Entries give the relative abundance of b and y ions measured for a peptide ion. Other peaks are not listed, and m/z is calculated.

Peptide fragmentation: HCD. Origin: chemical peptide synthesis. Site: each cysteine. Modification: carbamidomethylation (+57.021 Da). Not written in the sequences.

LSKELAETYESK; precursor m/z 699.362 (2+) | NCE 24
<peaks>
147.113 [3] (y1)
201.123 [3] (b2)
234.145 [27] (y2)
329.218 [12] (b3)
363.187 [3] (y3)
458.261 [28] (b4)
526.251 [8] (y4)
571.345 [22] (b5)
599.304 [100] (y10²⁺)
627.298 [17] (y5)
642.382 [12] (b6)
642.820 [47] (y11²⁺)
756.341 [26] (y6)
771.425 [10] (b7)
827.378 [59] (y7)
872.472 [2] (b8)
940.462 [46] (y8)
1035.536 [3] (b9)
1069.505 [57] (y9)
1164.578 [20] (b10)
1197.600 [9] (y10)
1251.610 [3] (b11)
</peaks>

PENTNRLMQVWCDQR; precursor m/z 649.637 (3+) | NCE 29
<peaks>
175.119 [10] (y1)
227.103 [18] (b2)
303.178 [50] (y2)
542.764 [38] (b9²⁺)
578.235 [9] (y4)
592.298 [9] (b10²⁺)
764.314 [43] (y5)
765.353 [6] (b12²⁺)
803.883 [28] (y12²⁺)
860.904 [96] (y13²⁺)
863.383 [10] (y6)
925.425 [100] (y14²⁺)
956.462 [9] (b8)
991.441 [8] (y7)
1084.520 [10] (b9)
1183.589 [8] (b10)
</peaks>

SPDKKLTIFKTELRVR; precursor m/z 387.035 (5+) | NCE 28
<peaks>
175.119 [64] (y1)
185.092 [10] (b2)
258.492 [3] (y6³⁺)
272.190 [48] (y4²⁺)
274.187 [3] (y2)
300.119 [49] (b3)
336.711 [11] (y5²⁺)
350.214 [15] (y8³⁺)
386.901 [28] (b10³⁺)
387.235 [100] (y6²⁺)
387.908 [10] (y9³⁺)
421.591 [30] (y10³⁺)
442.266 [5] (b8²⁺)
451.283 [49] (y7²⁺)
459.286 [16] (y11³⁺)
501.984 [8] (y12³⁺)
515.800 [5] (b9²⁺)
524.817 [62] (y8²⁺)
544.682 [11] (y13³⁺)
581.359 [17] (y9²⁺)
583.024 [8] (y14³⁺)
631.883 [17] (y10²⁺)
688.425 [8] (y11²⁺)
</peaks>

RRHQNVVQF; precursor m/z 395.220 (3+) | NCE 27
<peaks>
166.086 [31] (y1)
225.638 [1] (b3²⁺)
289.667 [1] (b4²⁺)
294.145 [1] (y2)
313.210 [1] (b2)
346.689 [25] (b5²⁺)
396.223 [69] (b6²⁺)
445.757 [100] (b7²⁺)
492.282 [1] (y4)
509.786 [65] (b8²⁺)
791.438 [1] (b6)
890.507 [1] (b7)
</peaks>

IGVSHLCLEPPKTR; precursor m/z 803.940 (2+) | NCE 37
<peaks>
171.113 [5] (b2)
175.119 [18] (y1)
270.181 [3] (b3)
276.167 [5] (y2)
494.272 [22] (b5)
501.314 [6] (y4)
598.367 [100] (y5)
607.356 [13] (b6)
625.837 [5] (y10²⁺)
727.410 [9] (y6)
767.387 [5] (b7)
840.494 [17] (y7)
880.471 [3] (b8)
1000.524 [51] (y8)
1009.514 [6] (b9)
1113.609 [36] (y9)
1250.667 [7] (y10)
1337.699 [5] (y11)
</peaks>

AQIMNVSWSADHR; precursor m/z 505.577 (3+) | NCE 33
<peaks>
175.119 [33] (y1)
200.103 [39] (b2)
293.141 [2] (y5²⁺)
312.178 [100] (y2)
313.187 [19] (b3)
427.205 [13] (y3)
429.696 [2] (y7²⁺)
444.228 [7] (b4)
498.242 [12] (y4)
558.270 [5] (b5)
585.274 [24] (y5)
601.772 [3] (y10²⁺)
657.339 [4] (b6)
771.353 [17] (y6)
858.385 [24] (y7)
957.454 [6] (y8)
1071.497 [4] (y9)
1202.537 [2] (y10)
</peaks>

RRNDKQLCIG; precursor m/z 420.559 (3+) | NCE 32
<peaks>
157.108 [3] (b2²⁺)
189.123 [28] (y2)
271.643 [78] (b4²⁺)
313.210 [3] (b2)
335.691 [21] (b5²⁺)
399.720 [67] (b6²⁺)
427.252 [3] (b3)
456.262 [65] (b7²⁺)
536.277 [100] (b8²⁺)
542.279 [47] (b4)
592.819 [3] (b9²⁺)
670.374 [3] (b5)
</peaks>

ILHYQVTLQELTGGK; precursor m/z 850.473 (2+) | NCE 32
<peaks>
147.113 [8] (y1)
204.134 [12] (y2)
227.175 [3] (b2)
261.156 [28] (y3)
362.203 [36] (y4)
364.234 [100] (b3)
475.287 [20] (y5)
484.782 [1] (b8²⁺)
527.298 [16] (b4)
548.811 [3] (b9²⁺)
604.330 [18] (y6)
613.332 [4] (b10²⁺)
655.356 [22] (b5)
732.389 [16] (y7)
737.388 [100] (y13²⁺)
754.425 [18] (b6)
793.930 [9] (y14²⁺)
845.473 [13] (y8)
855.472 [9] (b7)
946.520 [38] (y9)
968.556 [6] (b8)
1045.589 [33] (y10)
1096.615 [7] (b9)
1173.647 [42] (y11)
1225.658 [12] (b10)
1336.711 [63] (y12)
1338.742 [4] (b11)
1439.789 [2] (b12)
1473.770 [8] (y13)
1496.811 [1] (b13)
</peaks>